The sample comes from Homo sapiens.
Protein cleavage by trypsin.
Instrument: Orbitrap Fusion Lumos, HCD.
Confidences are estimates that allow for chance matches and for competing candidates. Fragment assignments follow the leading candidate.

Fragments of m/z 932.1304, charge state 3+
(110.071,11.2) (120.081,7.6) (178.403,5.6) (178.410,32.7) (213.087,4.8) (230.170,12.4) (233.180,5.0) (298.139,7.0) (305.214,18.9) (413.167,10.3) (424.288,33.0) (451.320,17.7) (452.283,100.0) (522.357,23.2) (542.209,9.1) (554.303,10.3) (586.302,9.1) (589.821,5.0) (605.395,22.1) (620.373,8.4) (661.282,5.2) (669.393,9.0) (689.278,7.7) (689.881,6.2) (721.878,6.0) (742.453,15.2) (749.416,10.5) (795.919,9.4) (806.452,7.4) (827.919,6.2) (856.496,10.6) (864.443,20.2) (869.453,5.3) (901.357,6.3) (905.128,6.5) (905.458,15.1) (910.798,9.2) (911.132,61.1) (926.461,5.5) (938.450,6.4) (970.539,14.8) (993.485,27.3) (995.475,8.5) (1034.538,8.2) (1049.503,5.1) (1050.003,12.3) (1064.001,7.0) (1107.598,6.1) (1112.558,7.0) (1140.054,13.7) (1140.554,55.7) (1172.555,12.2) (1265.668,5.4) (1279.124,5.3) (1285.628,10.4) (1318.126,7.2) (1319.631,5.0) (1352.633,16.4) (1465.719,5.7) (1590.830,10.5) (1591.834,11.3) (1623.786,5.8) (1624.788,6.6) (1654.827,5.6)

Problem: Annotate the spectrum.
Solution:
452.283 b1
1140.554 b7
424.288 a1
993.485 b6
522.357 y2
605.395 y3-CH4SO
864.443 b5
305.214 tag ion
451.320 y1
1352.633 b9
742.453 y4-CH4SO
970.539 y6-CH4SO
1591.834 y12-CH4SO 13C
110.071 immonium H
856.496 y5-CH4SO
749.416 b4
1590.830 y12-CH4SO
554.303 y7-CH4SO 2+
413.167 int(PAED)
795.919 y12-CH4SO 2+
910.798 precursor-CH4SO 3+
586.302 y7 2+
542.209 int(PAEDE)
669.393 y3
620.373 b3
1034.538 y6
689.278 int(PAEDEF)
120.081 immonium F
806.452 y4
298.139 int(PAE)
1112.558 a7
1624.788 b12 13C
689.881 y10-CH4SO 2+
827.919 y12 2+
1107.598 y7-CH4SO
721.878 y10 2+
1623.786 b12
1465.719 b10
1654.827 y12
926.461 precursor-NH3 3+
1265.668 y9-CH4SO
213.087 int(PD)

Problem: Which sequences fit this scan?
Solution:
1. [TMTpro]-FPAEDEFPDLSAHNNHM[Oxidation]AK[TMTpro] (confidence 99%)

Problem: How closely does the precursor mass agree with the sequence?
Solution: The error is +0.6 ppm, given a calculated m/z of 932.1299.

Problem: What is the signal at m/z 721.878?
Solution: The ion at m/z 721.878 is y10 2+, corresponding to the last 10 residues (LSAHNNHMAK), charge 2+.